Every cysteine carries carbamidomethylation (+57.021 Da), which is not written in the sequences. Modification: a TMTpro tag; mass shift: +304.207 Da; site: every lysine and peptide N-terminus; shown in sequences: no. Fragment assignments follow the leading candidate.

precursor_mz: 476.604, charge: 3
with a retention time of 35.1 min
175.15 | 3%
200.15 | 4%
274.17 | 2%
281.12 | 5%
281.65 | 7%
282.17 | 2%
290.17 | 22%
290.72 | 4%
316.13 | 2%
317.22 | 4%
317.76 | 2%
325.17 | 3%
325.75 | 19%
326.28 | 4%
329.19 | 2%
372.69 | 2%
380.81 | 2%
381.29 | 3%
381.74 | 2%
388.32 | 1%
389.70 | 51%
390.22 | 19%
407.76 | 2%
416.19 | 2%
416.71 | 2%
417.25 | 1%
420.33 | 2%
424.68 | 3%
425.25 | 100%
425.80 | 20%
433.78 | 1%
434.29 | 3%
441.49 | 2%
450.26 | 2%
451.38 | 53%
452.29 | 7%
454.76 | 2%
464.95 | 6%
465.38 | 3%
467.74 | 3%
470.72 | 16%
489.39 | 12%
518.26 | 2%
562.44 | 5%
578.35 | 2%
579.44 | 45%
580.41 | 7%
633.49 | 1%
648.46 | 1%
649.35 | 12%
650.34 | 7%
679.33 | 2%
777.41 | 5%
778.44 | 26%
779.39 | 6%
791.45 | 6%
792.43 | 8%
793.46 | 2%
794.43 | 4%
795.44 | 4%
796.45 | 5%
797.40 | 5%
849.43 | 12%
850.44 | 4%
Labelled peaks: y1 = 451.38, y2 = 579.44, y2++ = 290.17, y3++ = 325.75, b3 = 649.35, b4 = 778.44, b4++ = 389.70, b5 = 849.43, b5++ = 425.25, b6++ = 489.39, y1-NH3 = 434.29, p-H2O+++ = 470.72, y1 isotope = 452.29, y2 isotope = 580.41, b5 isotope = 850.44
Best hit: DTQEAQK, 99%
Mods: only the fixed ones
Theoretical neutral mass: 1426.7913 Da
Intensity explained: 67%
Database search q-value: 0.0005
From protein: Ras GTPase-activating-like protein IQGAP1 (IQGAP1, P46940)
Protein positions: 616-622
Organism: Homo sapiens
Order not shown by the fragments: D1-Q3

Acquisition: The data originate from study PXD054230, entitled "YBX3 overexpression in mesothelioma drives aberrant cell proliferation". The sample is from Homo sapiens. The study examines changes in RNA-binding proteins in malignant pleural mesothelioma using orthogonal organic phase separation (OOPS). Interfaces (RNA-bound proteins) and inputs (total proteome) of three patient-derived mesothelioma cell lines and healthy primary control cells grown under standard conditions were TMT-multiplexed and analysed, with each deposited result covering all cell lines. Recorded for this sample: material: cultured cells; mixed conditions: mesothelioma patient-derived cell lines 7T, 8T, 13T and healthy primary control cells. Digested with trypsin. Fragmentation: CID; instrument: Orbitrap Fusion Lumos. Fragment masses are of low resolution, good to about 0.5 m/z.